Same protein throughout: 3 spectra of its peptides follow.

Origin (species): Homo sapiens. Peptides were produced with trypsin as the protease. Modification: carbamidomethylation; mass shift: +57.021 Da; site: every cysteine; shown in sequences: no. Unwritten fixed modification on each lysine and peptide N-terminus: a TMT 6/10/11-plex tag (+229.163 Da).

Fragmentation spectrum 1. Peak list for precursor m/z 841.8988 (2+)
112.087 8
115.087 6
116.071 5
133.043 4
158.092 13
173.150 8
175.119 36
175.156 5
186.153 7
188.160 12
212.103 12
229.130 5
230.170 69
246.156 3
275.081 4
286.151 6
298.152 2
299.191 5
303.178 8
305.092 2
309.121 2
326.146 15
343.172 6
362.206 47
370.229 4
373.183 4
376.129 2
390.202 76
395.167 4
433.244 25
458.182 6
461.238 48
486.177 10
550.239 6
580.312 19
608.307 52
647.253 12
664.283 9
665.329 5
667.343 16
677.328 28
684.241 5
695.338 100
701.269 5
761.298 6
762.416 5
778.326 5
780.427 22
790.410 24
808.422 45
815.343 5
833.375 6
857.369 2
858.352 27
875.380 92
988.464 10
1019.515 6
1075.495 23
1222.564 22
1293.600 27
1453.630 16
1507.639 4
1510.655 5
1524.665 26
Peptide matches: {"CAFSIPNNCSGAR": 0.99}
Fragment matches:
y1 175.119
y2 246.156
y3 303.178
y5 550.239
y6 664.283
y7 778.326
y8 875.380
y9 988.464
y10 1075.495
y11 1222.564
b1 390.202
b2 461.238
b3 608.307
b4 695.338
b5 808.422
b7 1019.515
b9 1293.600
y1-NH3 158.092
y2-NH3 229.130
y3-NH3 286.151
y4-NH3 373.183
y6-NH3 647.253
y7-NH3 761.298
y8-H2O 857.369
y8-NH3 858.352
b4-H2O 677.328
b5-H2O 790.410
a1 362.206
a2 433.244
a3 580.312
a4 667.343
a5 780.427
internal PN 212.103
internal NC 275.081
internal CSG 305.092
internal PNN 326.146
internal CSGA 376.129
internal PNNC 486.177
imm. R-NH3 112.087
imm. C(cam) 133.043
whole tag 230.170

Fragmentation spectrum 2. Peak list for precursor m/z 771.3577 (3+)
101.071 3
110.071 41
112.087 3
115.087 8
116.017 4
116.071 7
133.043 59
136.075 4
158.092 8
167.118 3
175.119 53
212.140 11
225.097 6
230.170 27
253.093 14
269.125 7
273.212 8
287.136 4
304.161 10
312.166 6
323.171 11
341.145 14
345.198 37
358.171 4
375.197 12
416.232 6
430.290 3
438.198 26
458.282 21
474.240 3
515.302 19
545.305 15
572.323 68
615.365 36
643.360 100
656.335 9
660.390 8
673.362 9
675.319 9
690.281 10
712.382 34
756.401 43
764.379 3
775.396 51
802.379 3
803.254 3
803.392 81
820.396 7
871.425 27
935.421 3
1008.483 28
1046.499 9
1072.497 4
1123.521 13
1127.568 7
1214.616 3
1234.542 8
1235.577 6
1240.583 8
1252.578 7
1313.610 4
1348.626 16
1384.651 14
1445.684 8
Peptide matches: {"DLGGACPPQDHDM(+15.99)QGLAER": 0.99}
Fragment matches:
y1 175.119
y2 304.161
y3 375.197
y5 545.305
y6 673.362
y7 820.396
y8 935.421
b1 345.198
b2 458.282
b3 515.302
b4 572.323
b5 643.360
b6 803.392
b10 1240.583
y1-NH3 158.092
y2-NH3 287.136
y3-NH3 358.171
y6-NH3 656.335
y7-CH4SO 756.401
y7-H2O 802.379
y8-CH4SO 871.425
y9-CH4SO 1008.483
y12-CH4SO 1348.626
y13-CH4SO 1445.684
a2 430.290
a5 615.365
a6 775.396
internal DH-CO 225.097
internal DH 253.093
internal PPQ 323.171
internal PQD 341.145
internal PPQD 438.198
internal PPQDHD 690.281
imm. Q 101.071
imm. H 110.071
imm. R-NH3 112.087
imm. C(cam) 133.043
whole tag 230.170

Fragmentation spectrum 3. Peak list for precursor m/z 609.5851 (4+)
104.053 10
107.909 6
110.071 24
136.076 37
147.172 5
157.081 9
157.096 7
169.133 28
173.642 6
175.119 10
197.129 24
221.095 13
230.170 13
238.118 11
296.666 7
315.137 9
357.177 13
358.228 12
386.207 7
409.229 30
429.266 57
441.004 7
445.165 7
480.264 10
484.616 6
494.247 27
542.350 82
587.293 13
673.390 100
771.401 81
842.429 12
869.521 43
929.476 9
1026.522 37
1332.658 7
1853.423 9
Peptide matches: {"QALMPVILQDAPSAPGHAPHR": 0.99}
Fragment matches:
y1 175.119
y3 409.229
y4 480.264
y7 771.401
y7²⁺ 386.207
y8 842.429
y9 929.476
y10 1026.522
b1 358.228
b2 429.266
b3 542.350
b4 673.390
b6 869.521
internal PV-CO 169.133
internal PV 197.129
internal LQD 357.177
imm. M 104.053
imm. H 110.071
whole tag 230.170

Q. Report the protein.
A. Serine/threonine-protein kinase D2 (PRKD2, Q9BZL6).

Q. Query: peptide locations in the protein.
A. CAFSIPNNCSGAR (180-192), QALMPVILQDAPSAPGHAPHR (506-526), DLGGACPPQDHDMQGLAER (856-874).

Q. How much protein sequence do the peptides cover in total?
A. They cover 6% of the protein, 53 of its 878 residues.